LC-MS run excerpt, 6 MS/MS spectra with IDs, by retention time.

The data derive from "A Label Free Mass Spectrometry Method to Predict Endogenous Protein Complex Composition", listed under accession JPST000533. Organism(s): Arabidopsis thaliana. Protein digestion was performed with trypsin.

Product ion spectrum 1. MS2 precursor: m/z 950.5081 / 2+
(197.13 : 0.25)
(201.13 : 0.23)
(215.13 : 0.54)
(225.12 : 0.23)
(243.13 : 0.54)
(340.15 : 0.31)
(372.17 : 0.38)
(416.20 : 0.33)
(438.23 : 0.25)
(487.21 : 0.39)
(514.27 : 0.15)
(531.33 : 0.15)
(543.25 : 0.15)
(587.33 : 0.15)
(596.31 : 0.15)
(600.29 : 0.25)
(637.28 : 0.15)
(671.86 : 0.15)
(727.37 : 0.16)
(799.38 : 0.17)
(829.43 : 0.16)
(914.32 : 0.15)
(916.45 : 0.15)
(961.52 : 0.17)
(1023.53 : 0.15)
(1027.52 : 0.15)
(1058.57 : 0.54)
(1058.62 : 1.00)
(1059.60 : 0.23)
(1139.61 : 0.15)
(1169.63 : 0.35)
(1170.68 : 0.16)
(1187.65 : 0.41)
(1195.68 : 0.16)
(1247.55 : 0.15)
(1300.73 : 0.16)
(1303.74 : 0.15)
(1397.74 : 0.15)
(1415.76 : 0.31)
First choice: EIEIDIEPTDTIDRIK [very likely]
What each peak is:
(197.13 : 0.25) <?>
(201.13 : 0.23) <?>
(215.13 : 0.54) <?>
(225.12 : 0.23) <b_2-H2O>
(243.13 : 0.54) <b_2>
(340.15 : 0.31) <?>
(372.17 : 0.38) <b_3>
(416.20 : 0.33) <?>
(438.23 : 0.25) <?>
(487.21 : 0.39) <?>
(514.27 : 0.15) <?>
(531.33 : 0.15) <y_4>
(543.25 : 0.15) <?>
(587.33 : 0.15) <?>
(596.31 : 0.15) <?>
(600.29 : 0.25) <b_5>
(637.28 : 0.15) <?>
(671.86 : 0.15) <?>
(727.37 : 0.16) <?>
(799.38 : 0.17) <?>
(829.43 : 0.16) <y_14 2+>
(914.32 : 0.15) <?>
(916.45 : 0.15) <?>
(961.52 : 0.17) <y_8>
(1023.53 : 0.15) <?>
(1027.52 : 0.15) <?>
(1058.57 : 0.54) <y_9>
(1058.62 : 1.00) <?>
(1059.60 : 0.23) <?>
(1139.61 : 0.15) <?>
(1169.63 : 0.35) <y_10-H2O>
(1170.68 : 0.16) <?>
(1187.65 : 0.41) <?>
(1195.68 : 0.16) <?>
(1247.55 : 0.15) <?>
(1300.73 : 0.16) <y_11>
(1303.74 : 0.15) <?>
(1397.74 : 0.15) <y_12-H2O>
(1415.76 : 0.31) <y_12>

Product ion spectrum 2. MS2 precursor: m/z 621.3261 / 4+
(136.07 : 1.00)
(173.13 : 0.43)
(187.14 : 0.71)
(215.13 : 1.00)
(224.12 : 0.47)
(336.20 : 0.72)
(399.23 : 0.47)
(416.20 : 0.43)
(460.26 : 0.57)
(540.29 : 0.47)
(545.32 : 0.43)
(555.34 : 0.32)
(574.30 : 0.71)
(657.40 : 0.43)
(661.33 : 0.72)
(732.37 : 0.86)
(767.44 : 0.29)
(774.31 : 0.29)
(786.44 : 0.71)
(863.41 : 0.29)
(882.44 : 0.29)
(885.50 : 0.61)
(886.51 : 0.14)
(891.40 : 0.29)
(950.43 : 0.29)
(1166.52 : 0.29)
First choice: TLLSIGGGIADKTAYASMASNPTSR [very likely]
What each peak is:
(136.07 : 1.00) <imm Y>
(173.13 : 0.43) <?>
(187.14 : 0.71) <?>
(215.13 : 1.00) <?>
(224.12 : 0.47) <?>
(336.20 : 0.72) <?>
(399.23 : 0.47) <?>
(416.20 : 0.43) <?>
(460.26 : 0.57) <y_4>
(540.29 : 0.47) <?>
(545.32 : 0.43) <?>
(555.34 : 0.32) <?>
(574.30 : 0.71) <y_5>
(657.40 : 0.43) <?>
(661.33 : 0.72) <y_6>
(732.37 : 0.86) <y_7>
(767.44 : 0.29) <?>
(774.31 : 0.29) <?>
(786.44 : 0.71) <?>
(863.41 : 0.29) <y_8>
(882.44 : 0.29) <?>
(885.50 : 0.61) <?>
(886.51 : 0.14) <?>
(891.40 : 0.29) <?>
(950.43 : 0.29) <y_9>
(1166.52 : 0.29) <y_11-H2O>

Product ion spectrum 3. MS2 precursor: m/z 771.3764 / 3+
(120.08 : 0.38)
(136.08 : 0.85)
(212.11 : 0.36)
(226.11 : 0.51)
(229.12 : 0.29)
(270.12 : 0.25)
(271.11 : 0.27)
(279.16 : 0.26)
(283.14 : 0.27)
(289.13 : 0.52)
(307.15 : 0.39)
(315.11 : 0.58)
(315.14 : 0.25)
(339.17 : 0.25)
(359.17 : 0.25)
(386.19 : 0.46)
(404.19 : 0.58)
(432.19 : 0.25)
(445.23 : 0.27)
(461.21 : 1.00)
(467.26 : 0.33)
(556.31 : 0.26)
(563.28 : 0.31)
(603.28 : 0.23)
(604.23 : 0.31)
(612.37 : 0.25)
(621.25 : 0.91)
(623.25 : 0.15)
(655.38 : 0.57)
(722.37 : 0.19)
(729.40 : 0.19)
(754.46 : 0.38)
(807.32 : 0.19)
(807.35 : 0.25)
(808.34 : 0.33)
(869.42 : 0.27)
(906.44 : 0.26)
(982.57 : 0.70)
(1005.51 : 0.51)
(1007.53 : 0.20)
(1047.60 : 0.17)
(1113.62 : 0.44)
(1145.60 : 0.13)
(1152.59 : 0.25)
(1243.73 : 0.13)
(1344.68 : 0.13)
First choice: AAGDKIVVLDMYTQWC(cam)GPC(cam)K [very likely]
What each peak is:
(120.08 : 0.38) <?>
(136.08 : 0.85) <imm Y>
(212.11 : 0.36) <?>
(226.11 : 0.51) <?>
(229.12 : 0.29) <?>
(270.12 : 0.25) <?>
(271.11 : 0.27) <?>
(279.16 : 0.26) <?>
(283.14 : 0.27) <?>
(289.13 : 0.52) <?>
(307.15 : 0.39) <y_2>
(315.11 : 0.58) <?>
(315.14 : 0.25) <?>
(339.17 : 0.25) <?>
(359.17 : 0.25) <?>
(386.19 : 0.46) <?>
(404.19 : 0.58) <y_3>
(432.19 : 0.25) <?>
(445.23 : 0.27) <?>
(461.21 : 1.00) <y_4>
(467.26 : 0.33) <?>
(556.31 : 0.26) <b_6>
(563.28 : 0.31) <?>
(603.28 : 0.23) <?>
(604.23 : 0.31) <?>
(612.37 : 0.25) <?>
(621.25 : 0.91) <y_5>
(623.25 : 0.15) <?>
(655.38 : 0.57) <b_7>
(722.37 : 0.19) <?>
(729.40 : 0.19) <?>
(754.46 : 0.38) <?>
(807.32 : 0.19) <y_6>
(807.35 : 0.25) <?>
(808.34 : 0.33) <?>
(869.42 : 0.27) <?>
(906.44 : 0.26) <?>
(982.57 : 0.70) <b_10>
(1005.51 : 0.51) <?>
(1007.53 : 0.20) <?>
(1047.60 : 0.17) <?>
(1113.62 : 0.44) <?>
(1145.60 : 0.13) <?>
(1152.59 : 0.25) <?>
(1243.73 : 0.13) <?>
(1344.68 : 0.13) <?>

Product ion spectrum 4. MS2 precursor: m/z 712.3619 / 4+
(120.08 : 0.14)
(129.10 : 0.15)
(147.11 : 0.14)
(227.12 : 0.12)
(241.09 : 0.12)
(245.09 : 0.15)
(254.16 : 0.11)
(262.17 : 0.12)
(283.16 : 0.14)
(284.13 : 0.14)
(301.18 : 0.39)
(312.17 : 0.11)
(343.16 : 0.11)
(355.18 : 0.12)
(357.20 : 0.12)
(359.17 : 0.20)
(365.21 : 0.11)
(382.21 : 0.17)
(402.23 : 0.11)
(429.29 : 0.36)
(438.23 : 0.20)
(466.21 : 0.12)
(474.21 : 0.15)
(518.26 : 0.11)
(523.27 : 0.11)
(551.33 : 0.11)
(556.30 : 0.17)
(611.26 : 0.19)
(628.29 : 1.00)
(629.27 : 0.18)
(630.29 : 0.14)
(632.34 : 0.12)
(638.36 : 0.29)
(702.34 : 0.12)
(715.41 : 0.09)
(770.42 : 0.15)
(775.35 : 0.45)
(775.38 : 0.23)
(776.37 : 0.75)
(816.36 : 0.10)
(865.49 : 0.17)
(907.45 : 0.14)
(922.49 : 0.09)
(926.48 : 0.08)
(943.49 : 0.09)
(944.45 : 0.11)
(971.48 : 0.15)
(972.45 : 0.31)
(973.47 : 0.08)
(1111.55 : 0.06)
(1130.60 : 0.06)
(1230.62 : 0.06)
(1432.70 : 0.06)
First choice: RPQMDFPVQSAIC(cam)SVEDVQMVKPGK [very likely]
What each peak is:
(120.08 : 0.14) <?>
(129.10 : 0.15) <?>
(147.11 : 0.14) <y_1>
(227.12 : 0.12) <?>
(241.09 : 0.12) <?>
(245.09 : 0.15) <?>
(254.16 : 0.11) <b_2>
(262.17 : 0.12) <?>
(283.16 : 0.14) <?>
(284.13 : 0.14) <?>
(301.18 : 0.39) <y_3>
(312.17 : 0.11) <?>
(343.16 : 0.11) <?>
(355.18 : 0.12) <?>
(357.20 : 0.12) <?>
(359.17 : 0.20) <int(VQM)>
(365.21 : 0.11) <?>
(382.21 : 0.17) <?>
(402.23 : 0.11) <?>
(429.29 : 0.36) <y_4>
(438.23 : 0.20) <?>
(466.21 : 0.12) <?>
(474.21 : 0.15) <?>
(518.26 : 0.11) <?>
(523.27 : 0.11) <?>
(551.33 : 0.11) <?>
(556.30 : 0.17) <?>
(611.26 : 0.19) <b_5-NH3>
(628.29 : 1.00) <b_5>
(629.27 : 0.18) <?>
(630.29 : 0.14) <?>
(632.34 : 0.12) <?>
(638.36 : 0.29) <?>
(702.34 : 0.12) <?>
(715.41 : 0.09) <?>
(770.42 : 0.15) <y_7-NH3>
(775.35 : 0.45) <b_6>
(775.38 : 0.23) <?>
(776.37 : 0.75) <?>
(816.36 : 0.10) <?>
(865.49 : 0.17) <?>
(907.45 : 0.14) <?>
(922.49 : 0.09) <?>
(926.48 : 0.08) <?>
(943.49 : 0.09) <?>
(944.45 : 0.11) <?>
(971.48 : 0.15) <b_8>
(972.45 : 0.31) <b_17-NH3 2+>
(973.47 : 0.08) <?>
(1111.55 : 0.06) <?>
(1130.60 : 0.06) <y_10>
(1230.62 : 0.06) <?>
(1432.70 : 0.06) <?>

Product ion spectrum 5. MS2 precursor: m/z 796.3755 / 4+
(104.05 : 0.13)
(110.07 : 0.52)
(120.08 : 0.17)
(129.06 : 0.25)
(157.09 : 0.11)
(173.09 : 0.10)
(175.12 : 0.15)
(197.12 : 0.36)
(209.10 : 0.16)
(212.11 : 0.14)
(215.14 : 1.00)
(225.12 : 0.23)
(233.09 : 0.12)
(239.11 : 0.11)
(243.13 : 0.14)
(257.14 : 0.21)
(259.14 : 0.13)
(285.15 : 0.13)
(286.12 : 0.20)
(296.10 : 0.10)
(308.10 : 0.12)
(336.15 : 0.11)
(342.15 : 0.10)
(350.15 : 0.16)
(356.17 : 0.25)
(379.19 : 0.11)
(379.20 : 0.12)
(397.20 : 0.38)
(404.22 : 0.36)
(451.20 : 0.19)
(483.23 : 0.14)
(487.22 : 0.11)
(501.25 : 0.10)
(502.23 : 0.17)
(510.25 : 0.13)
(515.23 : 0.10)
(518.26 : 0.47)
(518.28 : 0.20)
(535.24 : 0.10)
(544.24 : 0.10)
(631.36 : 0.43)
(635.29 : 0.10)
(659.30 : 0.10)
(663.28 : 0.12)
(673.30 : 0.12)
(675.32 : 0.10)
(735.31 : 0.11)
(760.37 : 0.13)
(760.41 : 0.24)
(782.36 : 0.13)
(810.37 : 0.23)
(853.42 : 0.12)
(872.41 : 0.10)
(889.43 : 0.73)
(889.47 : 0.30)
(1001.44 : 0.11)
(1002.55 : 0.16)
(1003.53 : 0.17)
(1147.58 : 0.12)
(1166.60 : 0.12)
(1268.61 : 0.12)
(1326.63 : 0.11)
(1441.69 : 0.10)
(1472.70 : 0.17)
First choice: EIATMFAHFTHETGHFC(cam)YIEEINGATR [very likely]
What each peak is:
(104.05 : 0.13) <?>
(110.07 : 0.52) <?>
(120.08 : 0.17) <?>
(129.06 : 0.25) <?>
(157.09 : 0.11) <?>
(173.09 : 0.10) <?>
(175.12 : 0.15) <y_1>
(197.12 : 0.36) <?>
(209.10 : 0.16) <int(AH)>
(212.11 : 0.14) <?>
(215.14 : 1.00) <a_2>
(225.12 : 0.23) <b_2-H2O>
(233.09 : 0.12) <int(TM)>
(239.11 : 0.11) <int(TH)>
(243.13 : 0.14) <b_2>
(257.14 : 0.21) <?>
(259.14 : 0.13) <y_2-NH3>
(285.15 : 0.13) <?>
(286.12 : 0.20) <?>
(296.10 : 0.10) <?>
(308.10 : 0.12) <int(FC(cam))>
(336.15 : 0.11) <?>
(342.15 : 0.10) <int(GHF)>
(350.15 : 0.16) <int(MFA)>
(356.17 : 0.25) <int(FAH)>
(379.19 : 0.11) <?>
(379.20 : 0.12) <?>
(397.20 : 0.38) <b_4-H2O>
(404.22 : 0.36) <y_4>
(451.20 : 0.19) <?>
(483.23 : 0.14) <?>
(487.22 : 0.11) <?>
(501.25 : 0.10) <y_5-NH3>
(502.23 : 0.17) <?>
(510.25 : 0.13) <?>
(515.23 : 0.10) <int(FTHE)>
(518.26 : 0.47) <y_5>
(518.28 : 0.20) <?>
(535.24 : 0.10) <int(YIEE)>
(544.24 : 0.10) <?>
(631.36 : 0.43) <y_6>
(635.29 : 0.10) <?>
(659.30 : 0.10) <?>
(663.28 : 0.12) <?>
(673.30 : 0.12) <b_17 3+>
(675.32 : 0.10) <b_6-H2O>
(735.31 : 0.11) <?>
(760.37 : 0.13) <?>
(760.41 : 0.24) <y_7>
(782.36 : 0.13) <?>
(810.37 : 0.23) <?>
(853.42 : 0.12) <?>
(872.41 : 0.10) <y_8-NH3>
(889.43 : 0.73) <y_8>
(889.47 : 0.30) <?>
(1001.44 : 0.11) <?>
(1002.55 : 0.16) <?>
(1003.53 : 0.17) <?>
(1147.58 : 0.12) <y_10-H2O>
(1166.60 : 0.12) <?>
(1268.61 : 0.12) <b_11-H2O>
(1326.63 : 0.11) <?>
(1441.69 : 0.10) <?>
(1472.70 : 0.17) <y_12>

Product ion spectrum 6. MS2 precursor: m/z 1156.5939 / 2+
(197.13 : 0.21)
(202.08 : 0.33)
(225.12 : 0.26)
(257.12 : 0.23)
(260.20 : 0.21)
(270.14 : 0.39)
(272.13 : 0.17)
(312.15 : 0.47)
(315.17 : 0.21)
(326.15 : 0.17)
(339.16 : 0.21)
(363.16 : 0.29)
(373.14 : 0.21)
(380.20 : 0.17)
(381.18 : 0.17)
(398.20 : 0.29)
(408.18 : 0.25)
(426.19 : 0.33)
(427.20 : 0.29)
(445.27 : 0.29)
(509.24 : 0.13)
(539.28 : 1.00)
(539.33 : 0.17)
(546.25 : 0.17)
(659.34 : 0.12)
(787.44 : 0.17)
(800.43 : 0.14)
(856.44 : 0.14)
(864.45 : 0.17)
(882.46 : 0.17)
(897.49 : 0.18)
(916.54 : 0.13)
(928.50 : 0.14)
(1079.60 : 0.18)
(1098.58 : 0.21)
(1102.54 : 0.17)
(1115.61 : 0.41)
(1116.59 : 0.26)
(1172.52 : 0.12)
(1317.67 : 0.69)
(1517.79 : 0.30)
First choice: (pyro)-QISNLQQSISDAEQRGENALK [very likely]
What each peak is:
(197.13 : 0.21) <a_2>
(202.08 : 0.33) <?>
(225.12 : 0.26) <b_2>
(257.12 : 0.23) <?>
(260.20 : 0.21) <y_2>
(270.14 : 0.39) <?>
(272.13 : 0.17) <?>
(312.15 : 0.47) <b_3>
(315.17 : 0.21) <?>
(326.15 : 0.17) <?>
(339.16 : 0.21) <?>
(363.16 : 0.29) <?>
(373.14 : 0.21) <?>
(380.20 : 0.17) <?>
(381.18 : 0.17) <?>
(398.20 : 0.29) <a_4>
(408.18 : 0.25) <b_4-H2O>
(426.19 : 0.33) <b_4>
(427.20 : 0.29) <?>
(445.27 : 0.29) <y_4>
(509.24 : 0.13) <?>
(539.28 : 1.00) <b_5>
(539.33 : 0.17) <?>
(546.25 : 0.17) <?>
(659.34 : 0.12) <?>
(787.44 : 0.17) <y_7>
(800.43 : 0.14) <?>
(856.44 : 0.14) <?>
(864.45 : 0.17) <?>
(882.46 : 0.17) <?>
(897.49 : 0.18) <y_8-H2O>
(916.54 : 0.13) <?>
(928.50 : 0.14) <?>
(1079.60 : 0.18) <?>
(1098.58 : 0.21) <?>
(1102.54 : 0.17) <?>
(1115.61 : 0.41) <?>
(1116.59 : 0.26) <?>
(1172.52 : 0.12) <?>
(1317.67 : 0.69) <?>
(1517.79 : 0.30) <?>